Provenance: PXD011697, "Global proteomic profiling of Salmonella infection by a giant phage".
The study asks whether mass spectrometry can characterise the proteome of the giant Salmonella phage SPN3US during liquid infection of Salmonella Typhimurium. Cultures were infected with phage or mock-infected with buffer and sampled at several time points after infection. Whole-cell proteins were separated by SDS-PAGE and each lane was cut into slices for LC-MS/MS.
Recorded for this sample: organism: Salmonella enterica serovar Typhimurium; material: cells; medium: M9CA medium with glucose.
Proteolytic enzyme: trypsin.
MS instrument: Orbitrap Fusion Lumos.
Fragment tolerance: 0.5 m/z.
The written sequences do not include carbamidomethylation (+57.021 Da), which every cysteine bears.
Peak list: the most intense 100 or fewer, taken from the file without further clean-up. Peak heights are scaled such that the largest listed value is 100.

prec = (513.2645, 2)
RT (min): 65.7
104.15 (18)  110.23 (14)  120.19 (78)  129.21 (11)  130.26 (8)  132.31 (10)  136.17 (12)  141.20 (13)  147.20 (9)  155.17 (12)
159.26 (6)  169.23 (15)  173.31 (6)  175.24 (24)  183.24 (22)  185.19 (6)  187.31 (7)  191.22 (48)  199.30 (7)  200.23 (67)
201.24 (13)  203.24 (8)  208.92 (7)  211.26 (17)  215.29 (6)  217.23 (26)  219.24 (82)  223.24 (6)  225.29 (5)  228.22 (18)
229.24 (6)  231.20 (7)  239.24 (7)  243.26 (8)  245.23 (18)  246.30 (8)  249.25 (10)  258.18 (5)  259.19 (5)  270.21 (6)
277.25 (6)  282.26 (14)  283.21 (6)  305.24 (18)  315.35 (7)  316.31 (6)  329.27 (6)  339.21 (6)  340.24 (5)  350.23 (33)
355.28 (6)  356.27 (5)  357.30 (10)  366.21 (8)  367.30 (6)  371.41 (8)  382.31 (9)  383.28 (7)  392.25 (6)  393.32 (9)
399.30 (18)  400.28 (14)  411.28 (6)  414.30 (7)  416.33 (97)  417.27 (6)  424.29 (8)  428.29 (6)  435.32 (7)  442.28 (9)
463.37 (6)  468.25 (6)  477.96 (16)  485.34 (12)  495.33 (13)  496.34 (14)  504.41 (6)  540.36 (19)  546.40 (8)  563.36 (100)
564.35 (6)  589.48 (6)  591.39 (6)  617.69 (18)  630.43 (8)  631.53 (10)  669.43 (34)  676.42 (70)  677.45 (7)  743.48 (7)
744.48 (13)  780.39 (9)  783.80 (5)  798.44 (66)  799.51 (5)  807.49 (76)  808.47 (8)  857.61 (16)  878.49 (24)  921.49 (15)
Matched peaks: [(175.24, "y1 +R"), (416.33, "y4 +PGS"), (563.36, "y5 +F"), (282.26, "y5++"), (676.42, "y6 +L"), (807.49, "y7 +M"), (878.49, "y8 +A"), (219.24, "b2 +FA"), (350.23, "b3 +M"), (463.37, "b4 +L"), (245.23, "y2-NH3"), (399.30, "y4-NH3"), (546.40, "y5-NH3"), (191.22, "a2"), (435.32, "a4"), (104.15, "imm(M)"), (417.27, "y4 isotope"), (564.35, "y5 isotope"), (677.45, "y6 isotope"), (808.47, "y7 isotope")]
Proposed peptides:
1) FAMLFPGSR (firm)
Modifications: none | Calculated mass: 1024.5164 Da | Bonds covered: 6 of 8 | Measured neutral mass: 1024.514 Da | Order taken from the database: P6-S8